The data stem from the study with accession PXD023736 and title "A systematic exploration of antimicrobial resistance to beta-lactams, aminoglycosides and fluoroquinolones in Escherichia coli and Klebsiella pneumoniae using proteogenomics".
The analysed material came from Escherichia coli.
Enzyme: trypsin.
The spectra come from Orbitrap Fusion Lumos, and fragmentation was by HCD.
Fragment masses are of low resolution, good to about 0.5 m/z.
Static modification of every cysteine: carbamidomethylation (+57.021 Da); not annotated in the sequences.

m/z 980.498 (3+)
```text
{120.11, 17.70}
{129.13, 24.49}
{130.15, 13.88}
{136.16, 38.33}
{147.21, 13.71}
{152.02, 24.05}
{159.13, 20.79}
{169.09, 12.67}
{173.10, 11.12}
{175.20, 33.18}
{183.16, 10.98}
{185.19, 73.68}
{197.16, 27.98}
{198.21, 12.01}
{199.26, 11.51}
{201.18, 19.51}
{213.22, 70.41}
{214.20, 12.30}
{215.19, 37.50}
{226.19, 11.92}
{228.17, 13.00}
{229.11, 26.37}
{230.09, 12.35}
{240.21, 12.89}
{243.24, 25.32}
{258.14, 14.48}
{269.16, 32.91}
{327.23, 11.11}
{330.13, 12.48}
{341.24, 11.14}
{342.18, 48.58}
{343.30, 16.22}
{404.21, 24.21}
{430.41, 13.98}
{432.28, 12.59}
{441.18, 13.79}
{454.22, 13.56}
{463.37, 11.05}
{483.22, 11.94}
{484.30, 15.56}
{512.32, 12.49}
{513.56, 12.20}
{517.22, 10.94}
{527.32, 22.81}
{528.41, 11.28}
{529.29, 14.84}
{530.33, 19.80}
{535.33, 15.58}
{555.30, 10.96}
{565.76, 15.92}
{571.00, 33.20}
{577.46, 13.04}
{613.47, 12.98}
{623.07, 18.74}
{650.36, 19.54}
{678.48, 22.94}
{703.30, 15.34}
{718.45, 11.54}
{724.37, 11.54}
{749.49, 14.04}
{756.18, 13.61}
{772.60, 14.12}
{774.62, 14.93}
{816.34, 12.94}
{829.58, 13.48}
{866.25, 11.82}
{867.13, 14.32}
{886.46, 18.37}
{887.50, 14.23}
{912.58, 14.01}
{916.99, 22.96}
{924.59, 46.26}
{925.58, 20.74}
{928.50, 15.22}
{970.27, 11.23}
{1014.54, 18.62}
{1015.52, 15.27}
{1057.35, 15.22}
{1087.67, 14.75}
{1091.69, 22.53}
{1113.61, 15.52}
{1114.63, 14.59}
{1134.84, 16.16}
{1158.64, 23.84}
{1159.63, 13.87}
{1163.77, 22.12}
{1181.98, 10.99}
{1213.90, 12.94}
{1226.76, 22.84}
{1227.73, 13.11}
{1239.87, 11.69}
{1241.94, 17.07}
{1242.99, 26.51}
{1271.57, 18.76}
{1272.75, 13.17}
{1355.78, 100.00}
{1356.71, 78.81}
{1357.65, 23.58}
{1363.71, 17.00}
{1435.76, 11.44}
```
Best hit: VEGEERVEETLLTVPGNYPAYYAAIR
Probability correct: 90%
Modifications: none | Monoisotopic mass: 2938.4713 Da | Source protein: Uncharacterized oxidoreductase YdgJ (ydgJ, P77376) | Residues: 282-307 | Species: Escherichia coli | Observed mass: 2938.472 Da | Order not shown by the fragments: V1-E2, G3-E8, L11-V14, P15-N17, A20-Y22, A23-I25
Interpreted peaks: Y immonium = 136.16, y1 = 175.20, a2 = 201.18, b2 = 229.11, y4 = 430.41, b9++ = 529.29, y12++ = 678.48, y8 = 924.59, y8 M+1 = 925.58, b8 = 928.50, b19++ = 1057.35, y9 = 1087.67, b10 = 1158.64, b10 M+1 = 1159.63, y12 = 1355.78, y12 M+1 = 1356.71